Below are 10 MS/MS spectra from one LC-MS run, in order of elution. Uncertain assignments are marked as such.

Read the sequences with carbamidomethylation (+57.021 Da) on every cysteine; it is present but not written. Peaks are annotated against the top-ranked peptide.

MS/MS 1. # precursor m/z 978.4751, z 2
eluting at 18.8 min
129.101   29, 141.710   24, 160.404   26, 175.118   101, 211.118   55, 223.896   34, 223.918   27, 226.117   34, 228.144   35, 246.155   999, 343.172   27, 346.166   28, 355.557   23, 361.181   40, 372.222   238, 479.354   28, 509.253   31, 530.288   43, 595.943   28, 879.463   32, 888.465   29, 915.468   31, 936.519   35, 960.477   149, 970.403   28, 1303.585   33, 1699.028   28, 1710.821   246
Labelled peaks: 175.118 y1 | 246.155 y2 | 361.181 y3 | 1303.585 y12 | 228.144 b2 | 879.463 b8 | 343.172 y3-H2O | 211.118 b2-NH3
First choice: ARPSQLPEQSSSAQQN[+0.9840]AR, probability 90%
Modifications: deamidation on N16; Intensity explained: 54%; Protein match: Isoform 2 of Kinesin-like protein KIF2A (Kif2a, P28740-2); Protein positions: 90-107; Species: Mus musculus; Measured neutral mass: 1954.936 Da

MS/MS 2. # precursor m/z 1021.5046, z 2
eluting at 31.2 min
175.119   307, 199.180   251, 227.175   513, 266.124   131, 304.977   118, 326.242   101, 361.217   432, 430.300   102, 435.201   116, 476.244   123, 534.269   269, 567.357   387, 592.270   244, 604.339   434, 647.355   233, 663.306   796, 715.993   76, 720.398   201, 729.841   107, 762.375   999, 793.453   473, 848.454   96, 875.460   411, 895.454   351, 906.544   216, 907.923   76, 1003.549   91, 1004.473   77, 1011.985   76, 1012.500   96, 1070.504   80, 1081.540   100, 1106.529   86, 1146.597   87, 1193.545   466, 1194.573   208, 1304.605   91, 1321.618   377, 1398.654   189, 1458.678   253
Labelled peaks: 175.119 y1 | 361.217 y3 | 476.244 y4 | 604.339 y5 | 1106.529 y9 | 1193.545 y10 | 1321.618 y11 | 1458.678 y12 | 729.841 y12++ | 907.923 y15++ | 227.175 b2 | 326.242 b3 | 720.398 b6 | 848.454 b7 | 1304.605 y11-NH3 | 199.180 a2 | 1011.985 precursor-H2O++ | 1012.500 precursor-NH3++ | 266.124 internal QH
First choice: ILVEQHQSSWNDKDVSR at M+1, probability 99%
Modifications: none; Intensity explained: 43%; Protein match: Peroxisomal biogenesis factor 3 (Pex3, Q9QXY9); Protein positions: 214-230; Species: Mus musculus; Measured neutral mass: 2040.995 Da (M+1 peak)

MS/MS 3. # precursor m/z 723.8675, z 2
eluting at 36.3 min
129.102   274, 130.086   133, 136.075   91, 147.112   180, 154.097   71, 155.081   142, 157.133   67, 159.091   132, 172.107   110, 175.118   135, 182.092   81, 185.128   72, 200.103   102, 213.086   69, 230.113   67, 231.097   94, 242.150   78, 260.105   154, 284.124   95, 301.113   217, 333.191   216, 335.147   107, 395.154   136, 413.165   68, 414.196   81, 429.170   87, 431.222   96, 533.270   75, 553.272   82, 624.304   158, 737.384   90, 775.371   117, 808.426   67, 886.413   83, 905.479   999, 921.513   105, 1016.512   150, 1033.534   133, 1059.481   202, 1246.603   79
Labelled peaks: 175.118 y1 | 553.272 y4 | 624.304 y5 | 737.384 y6 | 808.426 y7 | 905.479 y8 | 1033.534 y9 | 414.196 b4 | 1016.512 y9-NH3 | 301.113 internal N[+0.9840]GQ | 429.170 internal N[+0.9840]GQQ | 136.075 imm Y
First choice: LN[+0.9840]GQQPALASQYR, probability 99%
Modifications: deamidation on N2; Intensity explained: 42%; Protein match: Protein PRRC2C (Prrc2c, Q3TLH4); Protein positions: 231-243; Species: Mus musculus; Measured neutral mass: 1445.720 Da

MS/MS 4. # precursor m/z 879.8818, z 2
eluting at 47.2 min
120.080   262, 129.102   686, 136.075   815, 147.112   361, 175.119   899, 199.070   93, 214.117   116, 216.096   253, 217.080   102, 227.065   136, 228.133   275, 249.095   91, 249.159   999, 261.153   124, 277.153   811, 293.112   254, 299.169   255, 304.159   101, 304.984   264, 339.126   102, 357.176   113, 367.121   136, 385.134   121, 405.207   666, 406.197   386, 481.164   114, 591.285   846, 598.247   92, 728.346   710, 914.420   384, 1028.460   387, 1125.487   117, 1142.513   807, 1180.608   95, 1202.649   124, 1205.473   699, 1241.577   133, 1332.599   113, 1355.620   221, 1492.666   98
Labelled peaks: 175.119 y1 | 304.159 y2 | 405.207 y3 | 591.285 y4 | 728.346 y5 | 914.420 y6 | 1028.460 y7 | 1142.513 y8 | 1241.577 y9 | 1355.620 y10 | 1125.487 y8-NH3 | 227.065 b2-H2O | 385.134 b4-H2O | 598.247 b6-H2O | 217.080 a2 | 214.117 internal NV | 216.096 internal TN
First choice: EDGTNVNNWHWTER at M+1, probability 99%
Modifications: none; Intensity explained: 46%; Protein match: Activator of 90 kDa heat shock protein ATPase homolog 2 (Ahsa2, Q8N9S3); Protein positions: 17-30; Species: Mus musculus; Measured neutral mass: 1757.749 Da (M+1 peak)

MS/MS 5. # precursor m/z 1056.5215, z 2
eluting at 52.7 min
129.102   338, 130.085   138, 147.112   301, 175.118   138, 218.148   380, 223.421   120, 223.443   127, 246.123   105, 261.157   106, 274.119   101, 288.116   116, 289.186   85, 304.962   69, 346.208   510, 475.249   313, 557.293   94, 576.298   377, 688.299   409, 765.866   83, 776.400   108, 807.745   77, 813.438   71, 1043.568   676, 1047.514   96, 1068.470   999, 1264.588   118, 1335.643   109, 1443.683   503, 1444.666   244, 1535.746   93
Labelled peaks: 147.112 y1 | 218.148 y2 | 289.186 y3 | 346.208 y4 | 475.249 y5 | 576.298 y6 | 1043.568 y11 | 274.119 b2 | 688.299 b5 | 1068.470 b9 | 1264.588 b11 | 1335.643 b12 | 1535.746 b14 | 129.102 y1-H2O | 130.085 y1-NH3 | 246.123 a2 | 1047.514 precursor-NH3++ | 288.116 internal TEG
First choice: SWEERPPADPVATVTEGAAK at M+1, probability 99%
Modifications: none; Intensity explained: 75%; Protein match: tRNA (guanine(26)-N(2))-dimethyltransferase (Trmt1, Q3TX08); Protein positions: 45-64; Species: Mus musculus; Measured neutral mass: 2111.028 Da (M+1 peak)

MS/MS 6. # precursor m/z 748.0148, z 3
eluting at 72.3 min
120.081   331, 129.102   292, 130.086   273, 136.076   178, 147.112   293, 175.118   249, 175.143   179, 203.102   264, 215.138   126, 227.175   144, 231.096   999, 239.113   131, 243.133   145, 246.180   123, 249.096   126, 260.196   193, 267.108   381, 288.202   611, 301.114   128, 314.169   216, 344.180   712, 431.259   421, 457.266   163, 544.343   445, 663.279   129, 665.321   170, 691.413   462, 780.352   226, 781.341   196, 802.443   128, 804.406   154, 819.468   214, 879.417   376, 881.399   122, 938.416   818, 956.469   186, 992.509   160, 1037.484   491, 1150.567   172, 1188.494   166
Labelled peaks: 147.112 y1 | 260.196 y2 | 804.406 y7 | 267.108 b2 | 781.341 b7 | 1188.494 b10 | 663.279 b11++ | 129.102 y1-H2O | 130.086 y1-NH3 | 249.096 b2-H2O | 239.113 a2 | 120.081 imm F
First choice: HEQGSIEMFEHLVNSN[+0.9840]ELK, probability 45%; alternatively HEQGSIEMFEHLVN[+0.9840]SNELK, probability 45%
Too few site-determining ions to place the modification firmly.
Protein match: Deoxynucleoside triphosphate triphosphohydrolase SAMHD1 (Samhd1, Q60710); Protein positions: 265-283; Species: Mus musculus; Measured neutral mass: 2241.023 Da

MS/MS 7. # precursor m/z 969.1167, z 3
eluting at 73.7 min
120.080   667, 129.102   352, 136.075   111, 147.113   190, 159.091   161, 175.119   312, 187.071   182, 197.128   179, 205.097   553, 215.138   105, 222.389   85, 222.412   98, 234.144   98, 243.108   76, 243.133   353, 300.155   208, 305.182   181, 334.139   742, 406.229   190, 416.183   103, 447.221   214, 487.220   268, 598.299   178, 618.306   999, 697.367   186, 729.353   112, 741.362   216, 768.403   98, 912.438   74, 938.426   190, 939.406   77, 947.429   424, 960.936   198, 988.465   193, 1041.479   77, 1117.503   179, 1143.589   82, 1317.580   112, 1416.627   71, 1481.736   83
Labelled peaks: 147.113 y1 | 234.144 y2 | 305.182 y3 | 406.229 y4 | 618.306 y6 | 988.465 y9 | 1117.503 y10 | 1317.580 y12 | 205.097 b2 | 334.139 b3 | 447.221 b4 | 129.102 y1-H2O | 187.071 internal GE | 215.138 internal EL-CO | 243.108 internal NQ | 243.133 internal EL | 300.155 internal GEL | 598.299 internal PSHYL | 697.367 internal PSHYLV | 120.080 imm F | 136.075 imm Y | 159.091 imm W
First choice: FGELEGWAPSHYLVAEENQQPDTASK at M+2, probability 90%
Modifications: none; Intensity explained: 69%; Protein match: SH3 and PX domain-containing protein 2A (Sh3pxd2a, O89032); Protein positions: 875-900; Species: Mus musculus; Measured neutral mass: 2904.328 Da (M+2 peak)

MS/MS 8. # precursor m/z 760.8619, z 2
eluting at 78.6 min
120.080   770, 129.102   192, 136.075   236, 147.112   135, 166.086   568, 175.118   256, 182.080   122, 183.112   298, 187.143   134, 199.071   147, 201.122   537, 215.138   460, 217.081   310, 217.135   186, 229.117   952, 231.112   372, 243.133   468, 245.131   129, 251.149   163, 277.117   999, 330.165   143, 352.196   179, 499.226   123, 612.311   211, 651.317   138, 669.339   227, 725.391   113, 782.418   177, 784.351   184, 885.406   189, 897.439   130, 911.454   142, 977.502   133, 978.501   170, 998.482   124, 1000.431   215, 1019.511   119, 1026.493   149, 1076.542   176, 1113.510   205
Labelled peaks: 166.086 y1 | 1019.511 y8 | 1076.542 y9 | 229.117 b2 | 330.165 b3 | 1000.431 b9 | 1113.510 b10 | 277.117 y2-H2O | 201.122 a2 | 199.071 internal DT-H2O | 215.138 internal IE-CO | 217.081 internal DT | 243.133 internal IE | 251.149 internal HL | 352.196 internal THL | 499.226 internal PYTH | 612.311 internal PYTHL | 725.391 internal PYTHLI | 120.080 imm F | 136.075 imm Y
First choice: LDTN[+0.9840]GPYTHLIEF, probability 99%
Modifications: deamidation on N4; Intensity explained: 66%; Protein match: D-aminoacyl-tRNA deacylase 2 (Dtd2, Q8BHA3); Protein positions: 156-168; Species: Mus musculus; Measured neutral mass: 1519.709 Da

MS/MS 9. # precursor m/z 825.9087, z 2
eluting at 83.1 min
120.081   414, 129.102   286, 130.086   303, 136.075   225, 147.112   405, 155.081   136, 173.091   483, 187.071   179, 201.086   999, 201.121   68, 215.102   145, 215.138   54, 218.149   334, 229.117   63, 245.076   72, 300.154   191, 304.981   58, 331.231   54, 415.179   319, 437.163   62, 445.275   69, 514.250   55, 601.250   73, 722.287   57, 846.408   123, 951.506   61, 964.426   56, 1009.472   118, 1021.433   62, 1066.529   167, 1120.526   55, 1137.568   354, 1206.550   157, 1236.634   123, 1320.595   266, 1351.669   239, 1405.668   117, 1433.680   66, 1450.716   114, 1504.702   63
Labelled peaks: 147.112 y1 | 218.149 y2 | 331.231 y3 | 445.275 y4 | 1066.529 y9 | 1137.568 y10 | 1236.634 y11 | 1351.669 y12 | 1450.716 y13 | 201.086 b2 | 300.154 b3 | 415.179 b4 | 514.250 b5 | 722.287 b7 | 964.426 b9 | 1206.550 b11 | 1320.595 b12 | 1433.680 b13 | 1504.702 b14 | 129.102 y1-H2O | 130.086 y1-NH3 | 201.121 y2-NH3 | 1120.526 y10-NH3 | 173.091 a2 | 1405.668 a13 | 215.102 internal VD | 229.117 internal EV | 437.163 internal VAD[+21.9819]E
First choice: AEVDVADELLENLAK with a sodium ion in place of a proton (+21.982 Da); the site is not settled, probability 90%
Protein match: Golgi to ER traffic protein 4 homolog (Get4, Q9D1H7); Protein positions: 96-110; Species: Mus musculus; Measured neutral mass: 1649.803 Da

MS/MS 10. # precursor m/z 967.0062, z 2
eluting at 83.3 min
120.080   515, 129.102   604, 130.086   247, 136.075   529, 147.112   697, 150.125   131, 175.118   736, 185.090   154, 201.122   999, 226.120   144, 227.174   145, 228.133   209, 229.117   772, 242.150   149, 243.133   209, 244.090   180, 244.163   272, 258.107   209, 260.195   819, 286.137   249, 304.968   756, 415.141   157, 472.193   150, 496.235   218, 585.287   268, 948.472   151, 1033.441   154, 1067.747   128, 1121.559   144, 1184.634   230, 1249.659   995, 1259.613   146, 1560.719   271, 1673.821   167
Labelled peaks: 147.112 y1 | 260.195 y2 | 1249.659 y11 | 229.117 b2 | 585.287 b6 | 1033.441 b10 | 1259.613 b12 | 1560.719 b15 | 1673.821 b16 | 129.102 y1-H2O | 130.086 y1-NH3 | 496.235 b5-H2O | 201.122 a2 | 227.174 internal IL | 244.090 internal GDA | 286.137 internal LGD
First choice: EVLGDAVPDDILTEAILK with a sodium ion in place of a proton (+21.982 Da) (unlocalised), probability 40%
Measured neutral mass: 1931.998 Da

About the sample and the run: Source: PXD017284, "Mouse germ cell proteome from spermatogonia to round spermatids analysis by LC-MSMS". The sample comes from Mus musculus. Enzyme: trypsin. The instrument in this experiment was Q Exactive HF; ions were fragmented by HCD.